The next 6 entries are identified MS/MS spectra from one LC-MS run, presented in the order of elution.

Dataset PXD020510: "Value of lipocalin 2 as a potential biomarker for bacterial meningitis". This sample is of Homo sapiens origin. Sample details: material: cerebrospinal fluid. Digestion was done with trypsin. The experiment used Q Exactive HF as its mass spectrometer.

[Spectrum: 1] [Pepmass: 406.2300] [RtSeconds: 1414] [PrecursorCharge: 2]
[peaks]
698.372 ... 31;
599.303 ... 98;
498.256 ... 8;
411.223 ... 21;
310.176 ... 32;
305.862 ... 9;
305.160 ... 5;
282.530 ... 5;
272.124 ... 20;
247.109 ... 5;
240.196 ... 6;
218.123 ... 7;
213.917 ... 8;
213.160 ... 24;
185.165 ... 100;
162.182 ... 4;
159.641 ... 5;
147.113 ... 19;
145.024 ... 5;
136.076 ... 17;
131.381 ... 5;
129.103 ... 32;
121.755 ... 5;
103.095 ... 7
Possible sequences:
#1 IVTSTYK [very high, 99%]
Calculated mass: 810.4487 Da; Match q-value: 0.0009; Measured neutral mass: 810.445 Da
Annotation: 147.113: y1+ | 310.176: y2+ | 411.223: y3+ | 498.256: y4+ | 599.303: y5+ | 698.372: y6+ | 213.160: b2+ | 129.103: y1-H2O+ | 185.165: a2+ | 136.076: imm. Y

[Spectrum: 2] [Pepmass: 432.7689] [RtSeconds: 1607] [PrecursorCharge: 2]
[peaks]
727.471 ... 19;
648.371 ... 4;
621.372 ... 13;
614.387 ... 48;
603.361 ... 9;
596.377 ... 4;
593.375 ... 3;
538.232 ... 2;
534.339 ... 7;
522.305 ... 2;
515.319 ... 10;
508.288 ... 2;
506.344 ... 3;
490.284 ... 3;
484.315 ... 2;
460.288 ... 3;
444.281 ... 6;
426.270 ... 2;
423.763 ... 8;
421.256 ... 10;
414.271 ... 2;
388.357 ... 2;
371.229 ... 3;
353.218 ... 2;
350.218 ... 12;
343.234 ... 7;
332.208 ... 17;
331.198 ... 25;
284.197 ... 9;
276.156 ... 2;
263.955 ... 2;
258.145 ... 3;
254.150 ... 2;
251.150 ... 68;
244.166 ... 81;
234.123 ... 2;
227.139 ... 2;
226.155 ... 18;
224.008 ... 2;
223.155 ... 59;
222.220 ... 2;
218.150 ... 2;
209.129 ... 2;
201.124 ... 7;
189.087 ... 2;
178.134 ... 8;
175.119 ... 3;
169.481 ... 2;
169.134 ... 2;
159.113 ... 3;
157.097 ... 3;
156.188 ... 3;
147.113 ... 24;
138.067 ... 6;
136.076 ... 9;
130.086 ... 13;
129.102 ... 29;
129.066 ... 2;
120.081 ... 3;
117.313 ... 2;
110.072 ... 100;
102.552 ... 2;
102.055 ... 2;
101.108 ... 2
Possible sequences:
#1 HLVALSPK [very high, 99%]
Calculated mass: 863.5229 Da; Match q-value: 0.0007; Measured neutral mass: 863.523 Da
Annotation: 147.113: y1+ | 244.166: y2+ | 331.198: y3+ | 444.281: y4+ | 515.319: y5+ | 614.387: y6+ | 727.471: y7+ | 251.150: b2+ | 350.218: b3+ | 421.256: b4+ | 534.339: b5+ | 621.372: b6+ | 129.102: y1-H2O+ | 130.086: y1-NH3+ | 226.155: y2-H2O+ | 227.139: y2-NH3+ | 426.270: y4-H2O+ | 596.377: y6-H2O+ | 332.208: b3-H2O+ | 603.361: b6-H2O+ | 223.155: a2+ | 506.344: a5+ | 593.375: a6+ | 423.763: parent-H2O++ | 201.124: LS internal | 284.197: LVA internal | 371.229: VALS internal | 101.108: imm. K | 110.072: imm. H

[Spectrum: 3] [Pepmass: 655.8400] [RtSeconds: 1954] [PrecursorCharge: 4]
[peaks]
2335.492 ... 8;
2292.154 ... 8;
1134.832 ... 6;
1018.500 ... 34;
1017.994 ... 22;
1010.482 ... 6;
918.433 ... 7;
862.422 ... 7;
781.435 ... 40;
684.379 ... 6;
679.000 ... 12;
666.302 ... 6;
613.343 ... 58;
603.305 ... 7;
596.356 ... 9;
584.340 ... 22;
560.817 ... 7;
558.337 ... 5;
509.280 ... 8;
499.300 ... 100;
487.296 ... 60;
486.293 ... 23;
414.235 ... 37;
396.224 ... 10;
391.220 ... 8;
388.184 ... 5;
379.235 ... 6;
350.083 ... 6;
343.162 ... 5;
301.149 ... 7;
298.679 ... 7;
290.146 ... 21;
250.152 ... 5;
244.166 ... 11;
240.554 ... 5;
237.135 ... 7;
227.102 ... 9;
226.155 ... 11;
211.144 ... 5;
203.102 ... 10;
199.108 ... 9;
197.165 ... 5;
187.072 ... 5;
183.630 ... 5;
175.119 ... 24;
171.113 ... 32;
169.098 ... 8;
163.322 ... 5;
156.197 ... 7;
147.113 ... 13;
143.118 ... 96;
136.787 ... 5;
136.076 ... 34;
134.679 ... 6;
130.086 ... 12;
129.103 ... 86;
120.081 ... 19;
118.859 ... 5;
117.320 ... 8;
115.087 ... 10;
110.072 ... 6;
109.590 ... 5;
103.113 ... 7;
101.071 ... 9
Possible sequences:
#1 AVGDKLPECEAVCGKPKNPANPVQR [high, 90%]
Measured neutral mass: 2619.331 Da
Annotation: 175.119: y1+ | 499.300: y4+ | 250.152: y4++ | 613.343: y5+ | 684.379: y6+ | 781.435: y7+ | 391.220: y7++ | 560.817: y10++ | 171.113: b2+ | 343.162: b4+ | 584.340: b6+ | 143.118: a2+ | 301.149: GDK internal | 414.235: GDKL internal | 101.071: imm. Q

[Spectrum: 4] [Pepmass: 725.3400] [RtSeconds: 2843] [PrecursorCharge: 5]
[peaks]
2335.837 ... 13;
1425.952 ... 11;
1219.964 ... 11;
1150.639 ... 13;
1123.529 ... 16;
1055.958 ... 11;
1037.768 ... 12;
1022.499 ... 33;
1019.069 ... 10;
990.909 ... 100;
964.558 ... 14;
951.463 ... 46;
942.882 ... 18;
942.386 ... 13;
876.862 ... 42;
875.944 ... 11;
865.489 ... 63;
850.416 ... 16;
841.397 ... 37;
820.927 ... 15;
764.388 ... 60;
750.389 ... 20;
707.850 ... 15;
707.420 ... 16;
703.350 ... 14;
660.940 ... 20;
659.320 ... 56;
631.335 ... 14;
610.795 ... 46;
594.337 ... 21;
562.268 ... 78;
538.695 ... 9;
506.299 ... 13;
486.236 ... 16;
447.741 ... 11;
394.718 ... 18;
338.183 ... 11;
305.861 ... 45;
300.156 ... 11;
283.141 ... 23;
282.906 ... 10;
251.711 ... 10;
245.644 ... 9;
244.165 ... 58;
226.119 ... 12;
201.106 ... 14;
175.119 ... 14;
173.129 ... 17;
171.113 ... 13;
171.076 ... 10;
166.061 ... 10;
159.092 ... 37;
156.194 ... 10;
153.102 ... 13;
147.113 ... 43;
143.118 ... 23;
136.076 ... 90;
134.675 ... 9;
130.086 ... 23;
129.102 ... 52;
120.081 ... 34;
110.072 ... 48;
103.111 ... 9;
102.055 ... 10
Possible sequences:
#1 DHSHGPPLPQGPPPLLPMSCSSCQHATFGTNGAQR [high, 90%]
Measured neutral mass: 3621.664 Da
Annotation: 175.119: y1+ | 703.350: y7+ | 850.416: y8+ | 951.463: y9+ | 1022.499: y10+ | 841.397: b8+ | 1123.529: b11+ | 562.268: b11++ | 610.795: b12++ | 659.320: b13++ | 707.850: b14++ | 764.388: b15++ | 820.927: b16++ | 283.141: PQG internal | 110.072: imm. H | 120.081: imm. F

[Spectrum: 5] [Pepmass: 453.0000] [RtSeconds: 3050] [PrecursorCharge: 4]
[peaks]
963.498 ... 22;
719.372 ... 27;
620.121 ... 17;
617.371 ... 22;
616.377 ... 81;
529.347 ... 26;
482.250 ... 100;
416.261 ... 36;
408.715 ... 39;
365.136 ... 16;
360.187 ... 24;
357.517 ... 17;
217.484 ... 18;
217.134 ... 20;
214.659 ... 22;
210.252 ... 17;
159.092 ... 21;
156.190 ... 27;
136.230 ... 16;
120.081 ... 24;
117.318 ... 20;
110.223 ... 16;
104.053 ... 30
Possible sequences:
#1 ARPHAWPFMVSLQLR [high, 90%]
Calculated mass: 1807.9668 Da; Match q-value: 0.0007; Measured neutral mass: 1807.971 Da
Annotation: 416.261: y3+ | 529.347: y4+ | 616.377: y5+ | 719.372: b6+ | 360.187: b6++ | 408.715: b7++ | 963.498: b8+ | 482.250: b8++ | 104.053: imm. M | 120.081: imm. F | 159.092: imm. W

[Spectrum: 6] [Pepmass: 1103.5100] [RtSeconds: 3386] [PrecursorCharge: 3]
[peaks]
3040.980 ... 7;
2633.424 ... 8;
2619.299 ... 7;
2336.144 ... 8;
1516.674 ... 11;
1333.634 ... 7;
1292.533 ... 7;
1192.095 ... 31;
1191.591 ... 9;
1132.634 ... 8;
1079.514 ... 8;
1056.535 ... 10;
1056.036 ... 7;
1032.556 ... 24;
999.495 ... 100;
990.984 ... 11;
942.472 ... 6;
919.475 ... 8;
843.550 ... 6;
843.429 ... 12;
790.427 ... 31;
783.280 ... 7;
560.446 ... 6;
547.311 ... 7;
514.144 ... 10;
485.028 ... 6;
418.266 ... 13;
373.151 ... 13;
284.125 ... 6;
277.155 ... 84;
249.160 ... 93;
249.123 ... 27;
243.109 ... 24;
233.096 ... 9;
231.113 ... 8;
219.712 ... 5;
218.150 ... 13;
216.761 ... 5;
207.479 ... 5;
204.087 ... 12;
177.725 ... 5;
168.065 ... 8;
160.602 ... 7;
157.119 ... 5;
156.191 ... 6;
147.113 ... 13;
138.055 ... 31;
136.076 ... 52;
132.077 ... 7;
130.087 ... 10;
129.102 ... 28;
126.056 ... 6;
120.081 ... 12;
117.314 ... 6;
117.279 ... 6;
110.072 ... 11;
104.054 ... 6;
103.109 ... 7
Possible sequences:
#1 IYMTCPDCPSSIPTDSSNHQVLEAATESLAK [high, 90%]
Measured neutral mass: 3307.508 Da
Annotation: 147.113: y1+ | 218.150: y2+ | 418.266: y4+ | 547.311: y5+ | 790.427: y8+ | 919.475: y9+ | 1032.556: y10+ | 999.495: y19++ | 1056.036: y20++ | 1191.591: y23++ | 1516.674: y29++ | 277.155: b2+ | 129.102: y1-H2O+ | 130.087: y1-NH3+ | 990.984: y19-NH3++ | 249.160: a2+ | 233.096: MT internal | 104.054: imm. M | 110.072: imm. H | 136.076: imm. Y | 1056.535: y20++ iso1